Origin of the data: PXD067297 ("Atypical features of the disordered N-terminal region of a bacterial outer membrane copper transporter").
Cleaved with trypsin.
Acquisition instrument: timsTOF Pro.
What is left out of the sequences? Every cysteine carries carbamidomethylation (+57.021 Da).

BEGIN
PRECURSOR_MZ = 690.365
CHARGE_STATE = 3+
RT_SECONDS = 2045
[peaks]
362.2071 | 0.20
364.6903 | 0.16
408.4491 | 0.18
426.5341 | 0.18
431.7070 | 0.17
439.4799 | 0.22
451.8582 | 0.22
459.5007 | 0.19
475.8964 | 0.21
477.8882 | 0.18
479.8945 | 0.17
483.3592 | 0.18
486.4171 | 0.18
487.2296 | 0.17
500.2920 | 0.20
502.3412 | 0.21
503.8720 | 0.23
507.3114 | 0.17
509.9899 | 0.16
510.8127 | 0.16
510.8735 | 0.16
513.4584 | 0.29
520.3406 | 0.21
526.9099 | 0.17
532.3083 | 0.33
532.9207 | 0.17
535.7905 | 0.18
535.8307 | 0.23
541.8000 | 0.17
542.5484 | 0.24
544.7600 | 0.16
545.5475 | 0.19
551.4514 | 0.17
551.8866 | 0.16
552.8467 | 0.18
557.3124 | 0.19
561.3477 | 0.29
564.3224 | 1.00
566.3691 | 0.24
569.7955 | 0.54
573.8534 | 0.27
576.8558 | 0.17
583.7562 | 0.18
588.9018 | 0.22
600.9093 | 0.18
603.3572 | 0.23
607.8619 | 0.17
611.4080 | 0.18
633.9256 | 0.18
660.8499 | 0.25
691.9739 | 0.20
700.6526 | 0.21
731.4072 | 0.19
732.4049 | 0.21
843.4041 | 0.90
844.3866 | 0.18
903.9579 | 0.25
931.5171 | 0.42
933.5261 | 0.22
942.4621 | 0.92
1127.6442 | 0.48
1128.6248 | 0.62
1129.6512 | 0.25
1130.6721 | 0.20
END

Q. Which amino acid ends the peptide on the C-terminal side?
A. Residue: lysine (K).

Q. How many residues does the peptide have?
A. It has 19 residues.

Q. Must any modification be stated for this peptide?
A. No modifications to list.

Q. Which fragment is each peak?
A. 362.2071 y3 +SQK, 532.3083 y5 +LG, 603.3572 y6 +A, 731.4072 y7 +Q, 931.5171 y9 +SI, 1127.6442 y11 +PV, 564.3224 y11 2+, 487.2296 b4, 364.6903 b6 2+ +LQ, 843.4041 b7 +D, 942.4621 b8 +V, 569.7955 b10 2+ +PV, 660.8499 b12-H2O 2+

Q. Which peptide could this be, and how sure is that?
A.
1) RSENLQDVPVSIQALGSQK - 0.99

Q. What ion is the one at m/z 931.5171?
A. Ion: y9. m/z: 931.5171. Corresponds to the last 9 residues (SIQALGSQK), charge 1+.

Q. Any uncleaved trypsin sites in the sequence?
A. missed=1; after R1.

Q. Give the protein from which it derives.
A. TonB-dependent receptor (CCNA_03227, A0A0H3CB54), residues 50 to 68.